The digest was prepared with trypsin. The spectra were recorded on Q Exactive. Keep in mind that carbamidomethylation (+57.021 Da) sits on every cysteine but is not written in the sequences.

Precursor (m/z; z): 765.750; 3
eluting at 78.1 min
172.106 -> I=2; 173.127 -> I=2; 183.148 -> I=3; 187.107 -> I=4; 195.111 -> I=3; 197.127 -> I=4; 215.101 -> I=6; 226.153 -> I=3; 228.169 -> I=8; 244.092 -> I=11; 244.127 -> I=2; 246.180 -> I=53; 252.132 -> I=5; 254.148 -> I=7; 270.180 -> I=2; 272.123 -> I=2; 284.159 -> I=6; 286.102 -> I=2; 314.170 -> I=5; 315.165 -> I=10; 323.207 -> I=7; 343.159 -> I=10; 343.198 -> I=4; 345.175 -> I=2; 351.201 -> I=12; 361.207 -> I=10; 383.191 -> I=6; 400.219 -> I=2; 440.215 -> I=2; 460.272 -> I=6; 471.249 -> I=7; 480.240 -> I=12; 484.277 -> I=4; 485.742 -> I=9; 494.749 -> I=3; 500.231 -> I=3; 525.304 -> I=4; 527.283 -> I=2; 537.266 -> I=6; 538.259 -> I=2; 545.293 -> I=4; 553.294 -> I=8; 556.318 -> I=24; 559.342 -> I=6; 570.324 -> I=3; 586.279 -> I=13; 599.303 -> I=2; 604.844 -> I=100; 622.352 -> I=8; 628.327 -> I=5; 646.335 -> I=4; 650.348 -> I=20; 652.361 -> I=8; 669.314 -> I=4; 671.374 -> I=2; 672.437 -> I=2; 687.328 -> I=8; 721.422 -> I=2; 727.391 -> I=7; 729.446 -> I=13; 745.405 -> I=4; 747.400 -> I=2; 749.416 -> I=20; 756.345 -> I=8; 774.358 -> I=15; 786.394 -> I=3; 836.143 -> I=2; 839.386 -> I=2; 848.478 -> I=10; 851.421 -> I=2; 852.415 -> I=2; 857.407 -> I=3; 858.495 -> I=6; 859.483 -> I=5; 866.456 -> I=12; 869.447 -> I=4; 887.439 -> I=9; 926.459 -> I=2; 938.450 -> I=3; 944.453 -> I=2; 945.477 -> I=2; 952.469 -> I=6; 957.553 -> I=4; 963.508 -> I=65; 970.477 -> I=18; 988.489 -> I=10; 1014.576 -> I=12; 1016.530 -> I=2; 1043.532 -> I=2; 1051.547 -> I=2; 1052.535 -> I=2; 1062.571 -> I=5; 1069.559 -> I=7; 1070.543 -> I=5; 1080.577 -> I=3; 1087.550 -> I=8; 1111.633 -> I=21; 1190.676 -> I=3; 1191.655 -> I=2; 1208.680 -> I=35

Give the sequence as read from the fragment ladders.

Since the precursor at m/z 765.750 has charge 3+, its neutral mass is 2294.228 Da.

y fragments, read from the C-terminus, starting with one water and one proton (19.018):
y2 246.180: +227.162 = a gap that may be K + V (this step gives no order)
y3 361.207: +115.027 = D
y4 460.272: +99.065 = V
y5 559.342: +99.070 = V
y7 729.446: +170.104 = a gap that may be A + V, or G + L/I (this step gives no order)
y8 858.495: +129.049 = E
y9 957.553: +99.058 = V
y10 1014.576: +57.023 = G
y11 1111.633: +97.057 = P
y12 1208.680: +97.047 = P
Gap between the last y ion and the whole peptide (MH+): 1086.56 = an unassigned stretch

b series, N-terminal end first, starting from the mass of a proton (1.007):
b ion 244.092: +243.085 = a gap that may be D + Q, or E + N, or G + W (this step gives no order)
b ion 343.159: +99.067 = V
b ion 471.249: +128.090 = K
b ion 586.279: +115.030 = D
b ion 687.328: +101.049 = T
b ion 774.358: +87.030 = S
b ion 887.439: +113.081 = L/I
b ion 988.489: +101.050 = T
b ion 1087.550: +99.061 = V

That gives (243.085 Da)VKDTSLTVPPGVE(170.104 Da)VVD(227.162 Da); these steps do not settle the rest. I and L are not distinguished.

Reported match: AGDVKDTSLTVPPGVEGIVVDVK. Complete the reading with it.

243.085: AGD, 243.086 by calculation
170.104: GI, 170.106 by calculation
227.162: VK, 227.163 by calculation
Its calculated mass is 2294.237 Da, and the precursor gives 2294.228.

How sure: 99%
Ion assignments: {"internal DV-CO": 187.11, "internal PP": 195.11, "internal VP": 197.13, "internal DV": 215.10, "y2-H2O": 228.17, "b3": 244.09, "internal KD": 244.13, "y2": 246.18, "internal PPG": 252.13, "internal PGV": 254.15, "internal GIV": 270.18, "internal GDV": 272.12, "internal VVD": 314.17, "a4": 315.17, "b4": 343.16, "y3-H2O": 343.20, "internal KDT": 345.18, "internal VPPG": 351.20, "y3": 361.21, "internal PGVE": 383.19, "internal GDVK": 400.22, "y4": 460.27, "b5": 471.25, "internal PPGVE": 480.24, "b10-H2O²⁺": 485.74, "b10²⁺": 494.75, "internal PPGVEG": 537.27, "internal PGVEGI": 553.29, "y11²⁺": 556.32, "y5": 559.34, "b6": 586.28, "y12²⁺": 604.84, "b7-H2O": 669.31, "b7": 687.33, "y7": 729.45, "b8-H2O": 756.35, "b8": 774.36, "y8": 858.50, "b9": 887.44, "y9": 957.55, "b10-H2O": 970.48, "b10": 988.49, "y10": 1014.58, "b21-H2O²⁺": 1016.53, "b11-H2O": 1069.56, "b11-NH3": 1070.54, "b11": 1087.55, "y11": 1111.63, "y12-H2O": 1190.68, "y12-NH3": 1191.66, "y12": 1208.68}